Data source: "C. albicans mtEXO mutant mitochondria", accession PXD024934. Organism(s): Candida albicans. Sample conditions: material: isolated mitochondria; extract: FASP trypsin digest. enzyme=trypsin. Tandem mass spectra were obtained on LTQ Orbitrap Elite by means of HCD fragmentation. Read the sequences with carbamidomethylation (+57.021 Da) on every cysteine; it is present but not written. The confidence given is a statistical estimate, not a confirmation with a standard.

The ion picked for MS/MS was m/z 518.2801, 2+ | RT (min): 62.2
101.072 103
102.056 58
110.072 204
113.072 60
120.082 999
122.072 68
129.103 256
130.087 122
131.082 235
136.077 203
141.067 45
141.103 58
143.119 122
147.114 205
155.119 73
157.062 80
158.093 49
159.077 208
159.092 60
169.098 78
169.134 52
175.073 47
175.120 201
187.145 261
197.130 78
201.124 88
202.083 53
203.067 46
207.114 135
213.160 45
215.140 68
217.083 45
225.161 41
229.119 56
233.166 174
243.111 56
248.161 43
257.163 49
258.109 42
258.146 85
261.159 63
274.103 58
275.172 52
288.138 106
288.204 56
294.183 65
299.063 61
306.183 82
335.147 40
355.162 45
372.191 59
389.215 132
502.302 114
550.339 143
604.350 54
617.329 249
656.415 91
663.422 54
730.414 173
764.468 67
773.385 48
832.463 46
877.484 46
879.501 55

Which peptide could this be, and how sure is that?
ASFIDINQK
Match confidence: 0.99

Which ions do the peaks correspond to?
y1 147.114
y2 275.172
y3 389.215
y4 502.302
y5 617.329
y6 730.414
y7 877.484
b2 159.077
y1-H2O 129.103
y1-NH3 130.087
y2-H2O 257.163
y2-NH3 258.146
y3-NH3 372.191
b2-H2O 141.067
b3-H2O 288.138
a2 131.082
internal ID-CO 201.124
internal ID 229.119
internal FI-CO 233.166
internal NQ 243.111
internal FI 261.159
immonium Q 101.072
immonium F 120.082

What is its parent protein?
ER membrane protein complex subunit 5 (CAALFM_CR02380CA, A0A1D8PS74), residues 116 to 124.

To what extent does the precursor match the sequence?
Error +5.8 ppm vs. calculated m/z 518.2771.

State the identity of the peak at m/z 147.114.
The identity of the m/z 147.114 peak is y1: the last residue (K), charge 1+.